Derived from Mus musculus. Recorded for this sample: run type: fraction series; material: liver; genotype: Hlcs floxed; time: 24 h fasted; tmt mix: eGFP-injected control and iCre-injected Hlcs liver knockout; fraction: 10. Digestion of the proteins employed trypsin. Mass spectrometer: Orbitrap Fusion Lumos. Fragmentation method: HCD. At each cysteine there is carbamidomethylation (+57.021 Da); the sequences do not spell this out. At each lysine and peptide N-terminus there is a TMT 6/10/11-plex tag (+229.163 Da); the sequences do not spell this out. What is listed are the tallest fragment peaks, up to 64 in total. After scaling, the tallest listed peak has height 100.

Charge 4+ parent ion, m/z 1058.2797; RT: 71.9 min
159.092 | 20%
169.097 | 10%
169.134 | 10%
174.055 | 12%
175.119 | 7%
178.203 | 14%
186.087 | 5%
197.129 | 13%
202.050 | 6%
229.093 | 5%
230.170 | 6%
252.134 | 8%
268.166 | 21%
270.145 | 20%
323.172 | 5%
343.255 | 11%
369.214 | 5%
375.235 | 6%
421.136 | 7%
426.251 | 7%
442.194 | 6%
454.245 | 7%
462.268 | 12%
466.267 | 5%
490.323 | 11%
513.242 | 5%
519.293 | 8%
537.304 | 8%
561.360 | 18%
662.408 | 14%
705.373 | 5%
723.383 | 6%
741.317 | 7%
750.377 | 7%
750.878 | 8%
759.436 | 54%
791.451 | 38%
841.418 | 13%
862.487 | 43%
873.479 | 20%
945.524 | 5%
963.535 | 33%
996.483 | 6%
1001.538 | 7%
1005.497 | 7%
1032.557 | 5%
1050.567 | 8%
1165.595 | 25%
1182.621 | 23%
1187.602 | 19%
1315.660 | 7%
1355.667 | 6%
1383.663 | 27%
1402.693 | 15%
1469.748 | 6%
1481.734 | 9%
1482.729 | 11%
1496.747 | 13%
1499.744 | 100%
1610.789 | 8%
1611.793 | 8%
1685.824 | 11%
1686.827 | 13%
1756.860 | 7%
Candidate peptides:
* LFATEATSDW[Dioxidation]LNANNVPATPVAWPSQEGQNPSLSSIR	90%
Modifications: dioxidation on W10
Theoretical neutral mass: 4229.0868 Da
Mass error: +0.7 ppm
Backbone bonds with an ion: 24 of 36
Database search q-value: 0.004
Source protein: Carbamoyl-phosphate synthase [ammonia], mitochondrial (Cps1, Q8C196)
Taxon: Mus musculus
Labelled peaks:
- Imm-W, 159.092
- internal PA, 169.097
- internal VP-CO, 169.134
- y1, 175.119
- internal NA, 186.087
- internal VP, 197.129
- internal NN, 229.093
- cleaved tag, 230.170
- internal PAT-H2O, 252.134
- internal VPA, 268.166
- internal PAT, 270.145
- b1, 343.255
- internal VPAT, 369.214
- y3, 375.235
- internal SDW[Dioxidation], 421.136
- internal PSQE, 442.194
- internal PVAW, 454.245
- y4, 462.268
- internal PATPV, 466.267
- b2, 490.323
- internal PATPVA, 537.304
- b3, 561.360
- b4, 662.408
- y14^2+, 750.377
- y14^2+ isotope, 750.878
- y7, 759.436
- b5, 791.451
- b6, 862.487
- y8, 873.479
- b7-H2O, 945.524
- b7, 963.535
- y9, 1001.538
- b8-H2O, 1032.557
- b8, 1050.567
- b9, 1165.595
- y11, 1187.602
- y12, 1315.660
- a10, 1355.667
- b10, 1383.663
- y13, 1402.693
- y14-H2O, 1481.734
- y14-NH3, 1482.729
- b11, 1496.747
- y14, 1499.744
- b12, 1610.789
- b12 isotope, 1611.793
- y15, 1685.824
- y15 isotope, 1686.827
- y16, 1756.860